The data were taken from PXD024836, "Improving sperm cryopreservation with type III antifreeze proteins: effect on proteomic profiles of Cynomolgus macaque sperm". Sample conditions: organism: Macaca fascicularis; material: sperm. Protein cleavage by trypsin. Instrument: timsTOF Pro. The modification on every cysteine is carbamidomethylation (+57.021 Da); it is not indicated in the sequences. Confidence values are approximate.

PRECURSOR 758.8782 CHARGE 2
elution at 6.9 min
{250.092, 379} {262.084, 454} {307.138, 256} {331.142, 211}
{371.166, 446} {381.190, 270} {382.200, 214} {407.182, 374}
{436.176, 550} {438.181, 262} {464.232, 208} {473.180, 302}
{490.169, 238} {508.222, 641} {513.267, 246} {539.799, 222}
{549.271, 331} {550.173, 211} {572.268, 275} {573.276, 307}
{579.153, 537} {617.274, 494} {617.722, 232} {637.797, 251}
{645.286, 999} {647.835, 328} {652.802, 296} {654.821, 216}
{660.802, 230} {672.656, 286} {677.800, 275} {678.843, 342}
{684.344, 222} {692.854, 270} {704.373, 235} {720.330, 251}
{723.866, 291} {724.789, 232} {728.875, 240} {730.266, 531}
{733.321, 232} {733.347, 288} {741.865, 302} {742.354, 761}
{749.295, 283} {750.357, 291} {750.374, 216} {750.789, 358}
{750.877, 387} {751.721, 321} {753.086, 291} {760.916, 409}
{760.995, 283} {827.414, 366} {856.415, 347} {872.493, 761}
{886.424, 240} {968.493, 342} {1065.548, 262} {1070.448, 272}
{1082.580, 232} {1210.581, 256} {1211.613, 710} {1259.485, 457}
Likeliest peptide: NQQHHPLLLECK
Assignment confidence: 40%
Alternatives: anything else [60%]
Measured neutral mass: 1515.742 Da
Ions assigned: y2 307.138; b3 371.166; b4 508.222; y4 549.271; b5 645.286; y11-H2O^2 692.854; p-NH3^2 750.374; p-NH3^2 M+1 750.877; y7 872.493; b8 968.493